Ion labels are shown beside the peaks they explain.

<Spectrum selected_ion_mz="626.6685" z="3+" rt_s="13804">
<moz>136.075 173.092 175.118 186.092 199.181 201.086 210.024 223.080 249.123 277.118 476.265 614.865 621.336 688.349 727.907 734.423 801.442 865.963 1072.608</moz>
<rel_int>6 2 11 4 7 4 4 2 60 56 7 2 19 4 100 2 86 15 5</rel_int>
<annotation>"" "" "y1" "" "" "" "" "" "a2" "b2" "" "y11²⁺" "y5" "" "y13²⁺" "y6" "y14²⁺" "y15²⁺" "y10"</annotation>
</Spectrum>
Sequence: FEFPERPGALLGFLER (99%)
Formula: C89H132N22O23
Monoisotopic mass: 1876.9836 Da
Mass error: +0.1 ppm
Matched intensity: 90%
Source protein: L-threonine dehydratase (ilvA-I, Q88HB4)
Position in protein: 454-469
Measured neutral mass: 1876.984 Da

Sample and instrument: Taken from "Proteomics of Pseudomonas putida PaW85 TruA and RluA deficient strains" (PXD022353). The origin of the sample is Pseudomonas putida KT2440. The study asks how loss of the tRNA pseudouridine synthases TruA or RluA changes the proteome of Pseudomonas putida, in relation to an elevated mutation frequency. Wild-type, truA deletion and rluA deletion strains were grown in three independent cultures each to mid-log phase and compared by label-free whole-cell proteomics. Sample conditions: strain: PaW85 (KT2440 isogenic); material: whole cells; genotype: truA deletion; medium: M9 glucose + casamino acids; time: mid-log phase. The digesting enzyme was trypsin. Tandem mass spectra were obtained on LTQ Orbitrap XL.